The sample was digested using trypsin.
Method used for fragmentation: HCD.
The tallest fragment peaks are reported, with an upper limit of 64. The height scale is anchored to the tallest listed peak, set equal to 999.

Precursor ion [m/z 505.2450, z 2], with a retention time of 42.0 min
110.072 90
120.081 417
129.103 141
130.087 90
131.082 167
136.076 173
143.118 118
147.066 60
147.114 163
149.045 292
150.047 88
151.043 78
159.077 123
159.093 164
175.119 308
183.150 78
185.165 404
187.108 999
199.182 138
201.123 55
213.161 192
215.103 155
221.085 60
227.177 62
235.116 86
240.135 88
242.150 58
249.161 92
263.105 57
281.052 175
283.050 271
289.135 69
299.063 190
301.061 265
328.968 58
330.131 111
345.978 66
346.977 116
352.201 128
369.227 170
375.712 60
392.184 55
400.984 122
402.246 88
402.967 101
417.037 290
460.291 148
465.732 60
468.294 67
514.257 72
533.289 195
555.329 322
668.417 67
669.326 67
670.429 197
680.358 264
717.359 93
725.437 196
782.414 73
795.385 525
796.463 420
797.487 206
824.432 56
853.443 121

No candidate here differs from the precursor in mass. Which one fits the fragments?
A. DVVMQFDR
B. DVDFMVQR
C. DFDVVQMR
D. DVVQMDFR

The answer is B. Ion matches (b and y): 3 for A, 7 for B, 3 for C and 3 for D.

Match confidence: 99%
Matched peaks:
- 175.119: y1+
- 402.246: y3+
- 533.289: y4+
- 680.358: y5+
- 795.385: y6+
- 215.103: b2+
- 330.131: b3+
- 187.108: a2+
- 120.081: F immonium
Probable co-eluting peptide: VLAGISVPPR/2 at m/z 504.82, with b2+ 213.161, y3+ 369.227, y4+ 468.294, y5+ 555.329, y7+ 725.437